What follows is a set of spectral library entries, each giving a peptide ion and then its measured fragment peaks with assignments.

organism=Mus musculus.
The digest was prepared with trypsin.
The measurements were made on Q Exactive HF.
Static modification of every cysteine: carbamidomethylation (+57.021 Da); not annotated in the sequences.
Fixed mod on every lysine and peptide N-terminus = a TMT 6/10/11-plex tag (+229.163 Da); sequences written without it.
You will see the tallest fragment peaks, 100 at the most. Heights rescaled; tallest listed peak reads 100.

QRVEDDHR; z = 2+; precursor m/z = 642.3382
110.072=20 imm. H
110.116=1
112.087=6 imm. R-NH3
117.169=2
122.290=1
140.082=2
149.281=2
155.093=3
156.077=2
157.109=5 y1-H2O
158.093=8 y1-NH3
159.183=2
175.119=52 y1
176.159=2
215.209=7
230.171=11 whole tag
235.119=2
252.146=2
253.093=2 internal-DH
277.142=4
278.126=2
294.167=13 y2-H2O
295.151=7 y2-NH3
312.178=100 y2
330.233=2 a1
358.229=8 b1
362.228=2
375.255=2
472.310=9
486.753=12 b6++
486.789=2
497.304=7 b2-NH3
514.330=3 b2
610.164=2
612.322=2
625.318=2
633.824=4 p-NH3++
702.974=2
742.442=7 b4
759.466=2
785.486=3
815.366=2
840.444=11 b5-NH3
857.469=25 b5
883.478=2
900.514=8
955.466=14 b6-NH3
972.495=35 b6
973.769=2
1272.909=2
Confidence: 99%

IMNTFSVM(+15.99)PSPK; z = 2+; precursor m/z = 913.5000
110.072=3
120.081=6 imm. F
156.123=1
157.097=2 internal-PS-CO
167.082=3 internal-PS-H2O
173.150=4
175.119=1
175.157=3
176.160=5
185.092=3 internal-PS
186.153=3
188.160=7
229.166=3
230.170=100 whole tag
246.091=2 internal-MN
248.181=6
273.213=1
301.244=2
313.244=2
314.150=1
315.203=2
315.259=21 a1
316.200=3
318.212=2
319.211=1
329.128=2 internal-MNT-H2O
342.271=2
343.254=28 b1
347.138=2 internal-MNT
349.244=2
376.276=19 y1
377.238=2
386.260=2
427.324=2
446.300=2 a2
459.312=1
471.314=5
473.329=61 y2
474.295=13 b2
489.361=3
542.352=1 y3-H2O
560.358=6 y3
568.328=1
570.344=2
570.383=2
583.322=1
588.338=14 b3
603.404=1
614.370=2
639.406=2 y4-H2O
645.368=3
655.400=6
657.414=31 y4
661.391=7 a4
668.862=1
669.361=1
671.376=3 b4-H2O
689.387=14 b4
706.503=3
713.430=2
714.438=3
734.440=2
734.502=7
740.452=17 y5-CH4SO
791.435=1
792.430=2
808.459=8 a5
818.442=3 b5-H2O
836.455=13 b5
837.544=2
839.522=4 y6-CH4SO
865.542=5
872.502=1
872.995=2
881.503=10 p-CH4SO++
887.479=2
895.490=4 a6
896.555=1
905.477=9 b6-H2O
923.487=21 b6
926.554=6 y7-CH4SO
940.513=1
960.541=5
976.549=2
977.539=1
994.561=13 a7
1004.544=8 b7-H2O
1021.565=1
1022.557=10 b7
1073.622=4 y8-CH4SO
1091.624=1
1105.592=7 b8-CH4SO
1288.704=2 y10-CH4SO
1289.680=2 b10-CH4SO
1336.714=1
1603.865=1
1604.866=3
1667.956=3
1668.938=2
1669.959=3
Confidence: 90%

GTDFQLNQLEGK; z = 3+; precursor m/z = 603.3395
101.072=14 imm. Q
102.056=2 imm. E
110.072=3
115.051=2
120.081=42 imm. F
132.077=6
165.103=1
173.149=1
175.119=2
175.156=1
176.160=2
183.113=2
184.072=1
186.153=1
188.160=2
196.145=3
197.129=8
209.056=3
210.124=1
214.155=2 internal-QL-CO
215.139=1 internal-LE-CO
224.139=2
225.124=3 internal-LE-H2O
226.083=7
228.135=5 internal-LN
230.170=26 whole tag
235.108=1
242.150=1 internal-QL
243.109=7 internal-NQ
243.133=1 internal-LE
276.134=3 internal-FQ
287.192=3 b1
293.161=3
294.145=2
302.669=1
311.172=1
321.156=1
325.179=1
325.671=3
338.183=1
339.167=3
343.209=2
356.193=3 internal-QLN
360.245=2 a2
376.276=14 y1
388.240=5 b2
389.701=1
393.239=1 y5-H2O++
405.265=1
407.228=2
431.282=2
432.294=2
433.298=51 y2
459.240=1
485.256=2 b3-H2O
502.264=5
503.267=100 b3
544.330=13 y3-H2O
561.336=2
562.341=49 y3
567.295=2
572.323=2
622.341=6 a4
649.341=3
650.336=38 b4
667.362=18
675.425=22 y4
692.383=1
749.392=1
750.400=20 a5
760.384=1 b5-H2O
761.373=2 b5-NH3
777.393=3
778.395=60 b5
786.458=5 y5-NH3
803.486=2 y5
846.456=3
863.487=4 a6
874.452=2 b6-NH3
891.480=9 b6
900.499=1 y6-NH3
917.526=2 y6
960.497=1
977.528=1 a7
1005.523=7 b7
1022.545=1
1116.555=1 b8-NH3
1133.577=1 b8
Confidence: 99%